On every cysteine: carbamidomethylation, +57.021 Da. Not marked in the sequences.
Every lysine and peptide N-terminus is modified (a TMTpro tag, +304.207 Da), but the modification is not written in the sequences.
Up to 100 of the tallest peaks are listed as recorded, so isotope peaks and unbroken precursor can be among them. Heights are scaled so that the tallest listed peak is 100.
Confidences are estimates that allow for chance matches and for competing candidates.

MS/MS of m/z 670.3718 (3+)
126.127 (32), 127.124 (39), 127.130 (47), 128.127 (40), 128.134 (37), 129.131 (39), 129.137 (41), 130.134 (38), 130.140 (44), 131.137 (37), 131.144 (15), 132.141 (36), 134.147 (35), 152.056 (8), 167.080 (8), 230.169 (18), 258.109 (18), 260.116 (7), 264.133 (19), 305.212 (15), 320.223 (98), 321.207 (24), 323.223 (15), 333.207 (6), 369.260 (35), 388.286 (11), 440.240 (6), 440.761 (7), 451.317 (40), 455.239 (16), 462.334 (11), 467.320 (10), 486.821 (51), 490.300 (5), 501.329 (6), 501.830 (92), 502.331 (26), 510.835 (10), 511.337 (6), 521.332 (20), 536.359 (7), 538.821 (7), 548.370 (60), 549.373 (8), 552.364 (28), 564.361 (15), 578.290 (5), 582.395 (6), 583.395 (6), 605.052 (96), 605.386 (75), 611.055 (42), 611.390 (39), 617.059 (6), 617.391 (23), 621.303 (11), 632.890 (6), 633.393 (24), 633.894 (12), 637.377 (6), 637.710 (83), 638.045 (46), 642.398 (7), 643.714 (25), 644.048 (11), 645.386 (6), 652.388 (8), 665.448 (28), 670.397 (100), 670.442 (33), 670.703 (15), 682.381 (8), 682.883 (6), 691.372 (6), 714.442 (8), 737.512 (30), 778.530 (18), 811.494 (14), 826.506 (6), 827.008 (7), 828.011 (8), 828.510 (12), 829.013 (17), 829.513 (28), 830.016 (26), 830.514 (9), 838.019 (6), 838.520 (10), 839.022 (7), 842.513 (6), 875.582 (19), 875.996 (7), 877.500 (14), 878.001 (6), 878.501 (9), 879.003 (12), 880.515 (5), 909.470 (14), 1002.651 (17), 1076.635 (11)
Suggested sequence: KPVS(ph)PPS(ph)PK
Probability: 99%
Modified residues: phosphorylation on S4 and phosphorylation on S7 | Elemental formula: C67[13C]21H150N14[15N]6O27P2 | Calculated mass: 2008.0981 Da | Mass error: -2.3 ppm | Observed mass: 2008.094 Da
Assigned peaks:
mz,ion
451.32,y1 +K
548.37,y2 +P
909.47,y5 +PPS(ph)
455.24,y5++
737.51,b1 +K
369.26,b1++
467.32,b3++ +PV
617.39,y3-H3PO4
714.44,y4-H3PO4
811.49,y5-H3PO4
1002.65,b4-H3PO4
501.83,b4-H3PO4++
682.38,b7-H3PO4++
637.71,p-H3PO4+++
305.21,cleaved tag
126.13,reporter
127.12,reporter
127.13,reporter
128.13,reporter
128.13,reporter
129.13,reporter
129.14,reporter
130.13,reporter
130.14,reporter
131.14,reporter
131.14,reporter
132.14,reporter
134.15,reporter
502.33,b4-H3PO4++ 13C
549.37,y2 13C
638.05,p-H3PO4+++ 13C
682.88,b7-H3PO4++ 13C

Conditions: Conditions of this sample: fraction: 6. Enzyme used for proteolysis: trypsin. Fragmentation method: HCD.